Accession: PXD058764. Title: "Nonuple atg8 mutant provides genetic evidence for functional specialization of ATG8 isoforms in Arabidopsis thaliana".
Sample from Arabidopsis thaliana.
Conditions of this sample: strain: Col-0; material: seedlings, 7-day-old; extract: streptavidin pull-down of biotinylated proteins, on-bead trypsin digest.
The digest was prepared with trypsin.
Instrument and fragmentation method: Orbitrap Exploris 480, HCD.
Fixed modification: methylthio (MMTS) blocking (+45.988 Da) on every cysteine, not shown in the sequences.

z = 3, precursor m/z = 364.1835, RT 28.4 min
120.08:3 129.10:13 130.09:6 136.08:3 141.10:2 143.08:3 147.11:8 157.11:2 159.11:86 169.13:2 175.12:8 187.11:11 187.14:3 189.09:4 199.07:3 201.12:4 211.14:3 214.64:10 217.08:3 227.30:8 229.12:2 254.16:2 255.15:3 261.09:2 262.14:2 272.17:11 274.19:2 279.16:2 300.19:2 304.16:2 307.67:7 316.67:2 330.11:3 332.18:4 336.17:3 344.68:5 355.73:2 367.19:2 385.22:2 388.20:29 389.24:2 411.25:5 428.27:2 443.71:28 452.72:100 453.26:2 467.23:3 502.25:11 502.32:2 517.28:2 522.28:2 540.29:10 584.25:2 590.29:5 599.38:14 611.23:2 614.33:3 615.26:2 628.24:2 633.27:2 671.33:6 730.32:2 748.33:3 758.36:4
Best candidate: SVESMERPR (confidence 99%)
Calculated monoisotopic mass: 1089.5237 Da; Precursor mass error: +4.6 ppm; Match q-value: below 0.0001; Neutral mass: 1089.529 Da; Residues the ladder does not order: none
Fragment annotation: 452.72 [y7^2+]; 159.11 [a2]; 388.20 [y6^2+]; 443.71 [y7-H2O^2+]; 502.25 [y8^2+]; 272.17 [y2]; 187.11 [b2]; 214.64 [y3^2+]; 540.29 [y4-NH3]; 175.12 [y1]; 671.33 [y5-NH3]; 411.25 [y3-NH3]; 344.68 [y5^2+]; 758.36 [y6-NH3]; 201.12 [int(VE-CO)]; 189.09 [int(ES-CO)]; 255.15 [y2-NH3]; 336.17 [y5-NH3^2+]; 199.07 [int(ES-H2O)]; 217.08 [int(ES)]; 428.27 [y3]; 254.16 [y2-H2O]; 261.09 [int(ME)]; 157.11 [y1-H2O]; 229.12 [int(VE)]; 279.16 [y4^2+]